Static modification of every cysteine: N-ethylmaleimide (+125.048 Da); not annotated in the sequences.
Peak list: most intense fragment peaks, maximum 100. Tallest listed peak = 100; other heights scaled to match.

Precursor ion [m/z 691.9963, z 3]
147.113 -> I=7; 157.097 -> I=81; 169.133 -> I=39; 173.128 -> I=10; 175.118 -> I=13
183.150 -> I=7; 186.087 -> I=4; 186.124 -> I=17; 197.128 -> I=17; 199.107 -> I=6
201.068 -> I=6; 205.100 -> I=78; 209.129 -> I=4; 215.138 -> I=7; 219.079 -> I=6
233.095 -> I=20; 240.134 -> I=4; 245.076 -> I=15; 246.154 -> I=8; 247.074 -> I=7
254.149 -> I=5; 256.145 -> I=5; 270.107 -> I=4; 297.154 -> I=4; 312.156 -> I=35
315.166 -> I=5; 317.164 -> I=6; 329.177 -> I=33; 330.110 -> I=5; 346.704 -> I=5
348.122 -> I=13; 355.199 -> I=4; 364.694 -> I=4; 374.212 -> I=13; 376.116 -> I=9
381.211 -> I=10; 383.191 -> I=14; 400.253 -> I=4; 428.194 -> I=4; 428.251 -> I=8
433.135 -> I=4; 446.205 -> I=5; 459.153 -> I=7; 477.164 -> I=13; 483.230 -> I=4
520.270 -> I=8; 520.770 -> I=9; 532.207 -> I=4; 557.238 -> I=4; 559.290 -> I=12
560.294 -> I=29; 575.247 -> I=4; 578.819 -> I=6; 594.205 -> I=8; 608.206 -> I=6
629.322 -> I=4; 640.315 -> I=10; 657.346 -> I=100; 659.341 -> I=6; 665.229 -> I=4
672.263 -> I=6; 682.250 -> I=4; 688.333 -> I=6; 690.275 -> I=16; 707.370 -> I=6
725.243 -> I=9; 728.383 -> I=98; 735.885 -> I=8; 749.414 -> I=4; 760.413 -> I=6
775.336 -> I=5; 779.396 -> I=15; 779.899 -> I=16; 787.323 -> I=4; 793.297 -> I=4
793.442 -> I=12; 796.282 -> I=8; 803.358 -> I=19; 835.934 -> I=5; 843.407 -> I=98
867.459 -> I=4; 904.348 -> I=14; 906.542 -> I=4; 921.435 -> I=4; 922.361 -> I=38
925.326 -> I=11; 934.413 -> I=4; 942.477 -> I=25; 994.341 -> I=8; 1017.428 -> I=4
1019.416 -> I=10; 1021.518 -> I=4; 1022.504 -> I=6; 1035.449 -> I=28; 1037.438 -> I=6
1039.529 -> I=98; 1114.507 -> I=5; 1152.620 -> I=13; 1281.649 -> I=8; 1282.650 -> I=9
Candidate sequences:
1. TMDEMGKEIPVDAPWQAR | 99%
Theoretical neutral mass: 2072.9659 Da
Backbone bonds with an ion: 16 of 17
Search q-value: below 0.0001
Taxon: Rattus norvegicus
Stretches of unproven order: T1-M2
Peak identities: 169.133 -> int(PV-CO); 175.118 -> y1; 186.124 -> int(GK); 197.128 -> int(PV); 205.100 -> a2; 219.079 -> int(MD-CO); 233.095 -> b2; 245.076 -> int(DE); 246.154 -> y2; 247.074 -> int(MD); 297.154 -> int(GKE-H2O); 312.156 -> int(PVD); 315.166 -> int(GKE); 317.164 -> int(MGK); 329.177 -> y5^2; 330.110 -> b3-H2O; 348.122 -> b3; 364.694 -> y6^2; 374.212 -> y3; 376.116 -> int(MDE); 383.191 -> int(PVDA); 428.251 -> int(GKEI); 433.135 -> int(DEMG); 446.205 -> int(EMGK); 459.153 -> b4-H2O; 477.164 -> b4; 520.270 -> y9^2; 520.770 -> y9^2 13C; 560.294 -> y4; 608.206 -> b5; 640.315 -> y5-NH3; 657.346 -> y5; 665.229 -> b6; 728.383 -> y6; 843.407 -> y7; 904.348 -> b8-H2O; 921.435 -> y16^2; 922.361 -> b8; 942.477 -> y8; 1017.428 -> b9-H2O; 1021.518 -> y9-H2O; 1022.504 -> y9-NH3; 1035.449 -> b9; 1039.529 -> y9; 1152.620 -> y10; 1281.649 -> y11; 1282.650 -> y11 13C

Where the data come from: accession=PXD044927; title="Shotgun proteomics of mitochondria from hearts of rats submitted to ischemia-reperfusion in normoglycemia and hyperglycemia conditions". The sample under study is from Rattus norvegicus. Conditions of this sample: material: cardiac mitochondria; treatment: ex vivo ischemia-reperfusion; medium: hyperglycemic Krebs-Henseleit buffer. enzyme=trypsin. The experiment used Q Exactive HF as its mass spectrometer.